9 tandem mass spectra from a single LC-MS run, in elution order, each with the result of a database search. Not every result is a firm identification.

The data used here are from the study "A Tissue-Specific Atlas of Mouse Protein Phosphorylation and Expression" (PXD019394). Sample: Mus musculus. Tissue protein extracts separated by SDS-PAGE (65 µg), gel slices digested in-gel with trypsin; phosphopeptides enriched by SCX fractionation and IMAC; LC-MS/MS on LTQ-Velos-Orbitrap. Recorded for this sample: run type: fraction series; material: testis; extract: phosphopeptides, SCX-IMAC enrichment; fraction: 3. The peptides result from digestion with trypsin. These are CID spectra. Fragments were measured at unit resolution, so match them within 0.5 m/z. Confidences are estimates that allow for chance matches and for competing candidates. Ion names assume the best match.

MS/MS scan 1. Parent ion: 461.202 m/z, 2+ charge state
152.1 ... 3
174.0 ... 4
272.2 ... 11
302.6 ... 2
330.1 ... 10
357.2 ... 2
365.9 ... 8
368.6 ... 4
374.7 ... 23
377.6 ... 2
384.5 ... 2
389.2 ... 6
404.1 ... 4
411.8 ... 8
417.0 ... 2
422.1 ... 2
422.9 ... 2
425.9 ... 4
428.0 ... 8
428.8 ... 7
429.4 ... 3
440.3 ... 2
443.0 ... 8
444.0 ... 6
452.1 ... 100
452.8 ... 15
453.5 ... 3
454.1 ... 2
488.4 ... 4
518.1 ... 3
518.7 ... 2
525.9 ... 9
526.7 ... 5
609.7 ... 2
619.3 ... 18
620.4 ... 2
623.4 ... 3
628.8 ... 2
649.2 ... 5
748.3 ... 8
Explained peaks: 389.2 = y3 +NQK, 619.3 = y5 +TE, 748.3 = y6 +E, 374.7 = y6(2+), 174.0 = b1 +[+42.0106]-M, 404.1 = b3 +ET, 452.1 = prec-H2O(2+), 620.4 = y5 M+1
Putative IDs:
1. [+42.0106]-METENQK (prob. 90%)
Modified residues: acetylation on the N-terminus
Elemental formula: C36H60N10O16S
Theoretical neutral mass: 920.3909 Da
Matched intensity: 52%
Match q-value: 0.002

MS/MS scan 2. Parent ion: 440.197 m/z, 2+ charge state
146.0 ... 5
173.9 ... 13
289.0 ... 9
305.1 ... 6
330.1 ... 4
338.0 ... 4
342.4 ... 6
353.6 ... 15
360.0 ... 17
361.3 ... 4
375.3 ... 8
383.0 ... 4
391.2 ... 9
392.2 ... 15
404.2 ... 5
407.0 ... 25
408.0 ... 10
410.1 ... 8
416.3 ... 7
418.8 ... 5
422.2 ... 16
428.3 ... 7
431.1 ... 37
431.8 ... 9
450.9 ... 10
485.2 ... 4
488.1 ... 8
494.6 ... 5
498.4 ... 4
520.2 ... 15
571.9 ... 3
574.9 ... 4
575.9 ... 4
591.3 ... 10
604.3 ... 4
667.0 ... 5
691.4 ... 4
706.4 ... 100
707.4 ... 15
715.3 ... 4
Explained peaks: 305.1 = y3 +SAK, 392.2 = y4 +S, 520.2 = y5 +Q, 591.3 = y6 +A, 706.4 = y7 +D, 353.6 = y7(2+), 173.9 = b1 +[+42.0106]-M, 289.0 = b2 +D, 360.0 = b3 +A, 488.1 = b4 +Q, 715.3 = b7-H2O, 146.0 = a1, 431.1 = prec-H2O(2+), 707.4 = y7 M+1
Putative IDs:
1. [+42.0106]-MDAQSSAK (prob. 99%)
Modified residues: acetylation on the N-terminus
Elemental formula: C34H58N10O15S
Theoretical neutral mass: 878.3804 Da
Matched intensity: 60%
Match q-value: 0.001

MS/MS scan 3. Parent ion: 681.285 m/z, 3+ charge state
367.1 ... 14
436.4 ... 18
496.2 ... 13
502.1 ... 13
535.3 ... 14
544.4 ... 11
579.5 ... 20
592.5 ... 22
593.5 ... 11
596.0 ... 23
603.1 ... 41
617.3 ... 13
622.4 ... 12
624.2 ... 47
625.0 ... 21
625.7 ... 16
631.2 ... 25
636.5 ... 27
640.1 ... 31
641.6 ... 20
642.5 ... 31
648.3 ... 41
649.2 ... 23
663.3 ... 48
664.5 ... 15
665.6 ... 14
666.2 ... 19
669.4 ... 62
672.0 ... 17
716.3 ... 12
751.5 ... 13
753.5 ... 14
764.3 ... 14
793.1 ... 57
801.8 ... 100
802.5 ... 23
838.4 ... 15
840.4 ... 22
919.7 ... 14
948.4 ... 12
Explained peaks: 367.1 = y3 +YGK, 496.2 = y4 +E, 624.2 = y5 +Q, 840.4 = y7 +SE, 640.1 = y11(2+), 801.8 = y14(2+) +PNL, 764.3 = b7, 838.4 = b15(2+), 919.7 = b16(2+) +Y, 948.4 = b17(2+) +G, 666.2 = b7-H3PO4, 753.5 = y6 or y13(2+), 648.3 = prec-H3PO4(3+)
Putative IDs:
1. GS[+79.9663]SQPNLSTSYSEQEYGK (prob. 60%)
2. GSS[+79.9663]QPNLSTSYSEQEYGK (prob. 35%)

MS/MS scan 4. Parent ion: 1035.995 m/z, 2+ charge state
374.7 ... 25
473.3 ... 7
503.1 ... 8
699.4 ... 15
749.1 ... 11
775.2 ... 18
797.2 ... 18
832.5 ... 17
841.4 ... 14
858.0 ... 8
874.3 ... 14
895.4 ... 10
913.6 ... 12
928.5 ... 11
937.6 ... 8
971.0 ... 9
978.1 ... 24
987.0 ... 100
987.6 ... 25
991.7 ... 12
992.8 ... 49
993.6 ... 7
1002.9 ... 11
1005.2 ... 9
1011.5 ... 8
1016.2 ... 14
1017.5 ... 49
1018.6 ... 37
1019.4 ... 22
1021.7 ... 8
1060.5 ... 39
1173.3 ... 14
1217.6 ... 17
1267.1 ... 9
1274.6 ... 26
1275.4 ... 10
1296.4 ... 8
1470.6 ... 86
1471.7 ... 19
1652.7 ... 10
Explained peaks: 775.2 = y7, 874.3 = y8 +V, 1060.5 = y10 +GE, 1173.3 = y11 +L, 1274.6 = y12 +T, 1470.6 = y14 +PV, 797.2 = b6, 1011.5 = b8 +TL, 1296.4 = b11 +GEV, 1652.7 = b14 +EQV, 841.4 = y16-H3PO4(2+), 503.1 = b4-H3PO4, 699.4 = b6-H3PO4, 913.6 = b8-H3PO4, 987.0 = prec-H3PO4(2+), 1275.4 = y12 M+1, 1471.7 = y14 M+1
Putative IDs:
1. YQT[+79.9663]QPVTLGEVEQVQSGK (prob. 99%)
Modified residues: phosphorylation on T3
Elemental formula: C86H140N23O34P
Theoretical neutral mass: 2069.9671 Da
Matched intensity: 51%

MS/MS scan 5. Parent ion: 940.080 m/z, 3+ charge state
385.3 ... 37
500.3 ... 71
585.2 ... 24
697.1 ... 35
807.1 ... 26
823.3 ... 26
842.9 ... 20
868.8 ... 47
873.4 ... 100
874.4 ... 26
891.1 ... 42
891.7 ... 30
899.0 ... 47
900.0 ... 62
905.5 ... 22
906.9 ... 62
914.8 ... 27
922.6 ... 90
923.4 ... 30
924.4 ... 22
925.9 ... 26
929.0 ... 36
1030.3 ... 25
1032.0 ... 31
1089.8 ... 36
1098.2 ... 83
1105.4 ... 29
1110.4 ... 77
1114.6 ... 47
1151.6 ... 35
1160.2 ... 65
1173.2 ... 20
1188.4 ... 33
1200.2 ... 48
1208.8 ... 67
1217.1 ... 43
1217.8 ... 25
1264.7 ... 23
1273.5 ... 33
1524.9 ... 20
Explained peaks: 385.3 = y3 +PLR, 500.3 = y4 +D, 873.4 = y7 +NC[+57.0215]V, 900.0 = y16(2+), 1098.2 = y20(2+), 823.3 = b15(2+), 1030.3 = b19(2+), 1110.4 = b20(2+) +C[+57.0215], 1160.2 = b21(2+) +V, 1217.8 = b22(2+) +D, 807.1 = y14-H2O(2+), 914.8 = b17-H2O(2+), 1217.1 = b23-H3PO4(2+), 1273.5 = b24-H3PO4(2+), 905.5 = a8, 842.9 = y15-NH3(2+) or y15-H2O(2+), 1188.4 = b11 or y21(2+), 874.4 = y7 M+1
Putative IDs:
1. ALEET[+79.9663]PPDSPAAEQENSVNC[+57.0215]VDPLR (prob. 60%)
2. ALEETPPDS[+79.9663]PAAEQENSVNC[+57.0215]VDPLR (prob. 25%)

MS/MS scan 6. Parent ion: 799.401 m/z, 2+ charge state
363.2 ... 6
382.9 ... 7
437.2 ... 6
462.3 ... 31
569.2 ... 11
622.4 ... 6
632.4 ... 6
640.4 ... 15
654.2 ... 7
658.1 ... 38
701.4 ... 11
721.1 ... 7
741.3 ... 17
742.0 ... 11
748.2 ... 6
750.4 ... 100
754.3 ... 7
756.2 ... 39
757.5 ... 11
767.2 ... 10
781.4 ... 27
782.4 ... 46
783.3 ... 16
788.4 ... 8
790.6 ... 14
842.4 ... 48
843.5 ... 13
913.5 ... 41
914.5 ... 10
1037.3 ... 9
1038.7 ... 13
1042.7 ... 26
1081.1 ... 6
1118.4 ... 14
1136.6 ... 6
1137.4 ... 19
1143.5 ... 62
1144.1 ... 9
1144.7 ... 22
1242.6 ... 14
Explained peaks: 363.2 = y3 +TSR, 462.3 = y4 +V, 632.4 = y6 +AV, 842.4 = y8 +PI, 913.5 = y9 +A, 1042.7 = y10 +E, 1143.5 = y11 +T, 1242.6 = y12 +V, 756.2 = b7, 1037.3 = b10 +PIA, 1136.6 = b11 +V, 437.2 = b4-H2O, 658.1 = b7-H3PO4, 1038.7 = b11-H3PO4, 1118.4 = b11-H2O, 1137.4 = b12-H3PO4, 750.4 = prec-H3PO4(2+), 790.6 = prec-H2O(2+), 843.5 = y8 M+1, 914.5 = y9 M+1
Putative IDs:
1. S[+79.9663]STVTEAPIAVVTSR (prob. 65%)
2. SS[+79.9663]TVTEAPIAVVTSR (prob. 30%)

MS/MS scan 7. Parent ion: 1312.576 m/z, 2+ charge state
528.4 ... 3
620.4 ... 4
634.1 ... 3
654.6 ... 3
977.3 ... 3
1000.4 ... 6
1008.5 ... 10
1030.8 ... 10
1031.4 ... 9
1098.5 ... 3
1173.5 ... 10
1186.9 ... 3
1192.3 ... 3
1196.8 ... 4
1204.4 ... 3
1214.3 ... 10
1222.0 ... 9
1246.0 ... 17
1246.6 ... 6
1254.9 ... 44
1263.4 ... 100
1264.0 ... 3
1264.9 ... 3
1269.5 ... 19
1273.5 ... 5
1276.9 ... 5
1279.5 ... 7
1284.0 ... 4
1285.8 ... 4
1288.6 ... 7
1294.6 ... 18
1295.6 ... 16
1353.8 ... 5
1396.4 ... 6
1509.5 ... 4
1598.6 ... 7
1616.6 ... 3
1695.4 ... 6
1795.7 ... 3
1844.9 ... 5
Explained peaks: 1008.5 = y8, 1509.5 = y13, 1795.7 = y16 +TAN, 1030.8 = y19(2+) +PPA, 1173.5 = y22(2+) +PST, 1222.0 = y23(2+) +P, 1616.6 = b16, 1098.5 = b11-NH3, 1288.6 = b14-H3PO4, 1598.6 = b16-H2O, 1263.4 = prec-H3PO4(2+)
Putative IDs:
1. T[+79.9663]PPSTPPATANLSADDDFQNTDLR (prob. 80%)
2. TPPST[+79.9663]PPATANLSADDDFQNTDLR (prob. 5%)

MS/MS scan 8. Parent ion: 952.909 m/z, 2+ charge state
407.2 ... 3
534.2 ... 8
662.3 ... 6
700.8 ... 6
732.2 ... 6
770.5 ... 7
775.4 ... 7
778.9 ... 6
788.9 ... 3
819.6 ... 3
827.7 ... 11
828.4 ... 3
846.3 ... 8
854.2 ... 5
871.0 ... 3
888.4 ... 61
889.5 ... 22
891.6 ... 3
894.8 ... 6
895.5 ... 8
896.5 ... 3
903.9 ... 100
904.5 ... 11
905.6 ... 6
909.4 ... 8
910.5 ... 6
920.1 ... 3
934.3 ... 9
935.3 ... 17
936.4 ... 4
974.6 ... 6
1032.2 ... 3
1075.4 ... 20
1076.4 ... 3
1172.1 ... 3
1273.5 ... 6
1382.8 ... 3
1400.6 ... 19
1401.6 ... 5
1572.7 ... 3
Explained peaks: 534.2 = y4, 662.3 = y5 +Q, 775.4 = y6 +L, 846.3 = y7 +A, 974.6 = y8 +Q, 1075.4 = y9 +T, 1400.6 = y12 +PDI, 700.8 = y12(2+), 827.7 = y14(2+) +SS[+79.9663], 909.4 = y15(2+) +Y, 828.4 = y7-H2O, 778.9 = y14-H3PO4(2+), 407.2 = b4-H3PO4, 732.2 = b7-H3PO4, 1273.5 = b12-H3PO4, 903.9 = prec-H3PO4(2+), 1076.4 = y9 M+1, 1401.6 = y12 M+1
Putative IDs:
1. SYSS[+79.9663]PDITQALQEEEK (prob. 75%)
2. SYS[+79.9663]SPDITQALQEEEK (prob. 20%)

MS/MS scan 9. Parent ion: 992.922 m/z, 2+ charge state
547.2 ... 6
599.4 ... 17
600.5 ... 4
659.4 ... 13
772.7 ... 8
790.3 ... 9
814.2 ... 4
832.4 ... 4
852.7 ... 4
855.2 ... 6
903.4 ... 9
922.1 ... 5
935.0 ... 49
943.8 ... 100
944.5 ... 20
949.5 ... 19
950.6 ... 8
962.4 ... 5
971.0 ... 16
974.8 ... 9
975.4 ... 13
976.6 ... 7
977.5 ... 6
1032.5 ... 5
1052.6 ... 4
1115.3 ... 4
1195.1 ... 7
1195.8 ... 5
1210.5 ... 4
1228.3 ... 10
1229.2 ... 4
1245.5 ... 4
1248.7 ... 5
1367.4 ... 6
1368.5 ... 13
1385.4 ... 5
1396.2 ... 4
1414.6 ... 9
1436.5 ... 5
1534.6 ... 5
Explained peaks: 659.4 = y7, 903.4 = y9 +ML, 1032.5 = y10 +E, 1367.4 = y13 +GDY, 1534.6 = y14 +S[+79.9663], 832.4 = y15(2+) +E, 790.3 = b7, 1436.5 = y14-H3PO4, 855.2 = b8-H3PO4, 935.0 = b8-H2O, 1115.3 = b10-H3PO4, 1195.1 = b10-H2O, 1228.3 = b11-H3PO4, 1414.6 = b13-H3PO4, 943.8 = prec-H3PO4(2+), 1229.2 = b11-H3PO4 M+1
Putative IDs:
1. TGYES[+79.9663]GDYEMLGEGLGVK (prob. 90%)
2. T[+79.9663]GYESGDYEMLGEGLGVK (prob. 10%)
Modified residues: phosphorylation on S5
Elemental formula: C82H126N19O34PS
Theoretical neutral mass: 1983.8173 Da
Matched intensity: 56%
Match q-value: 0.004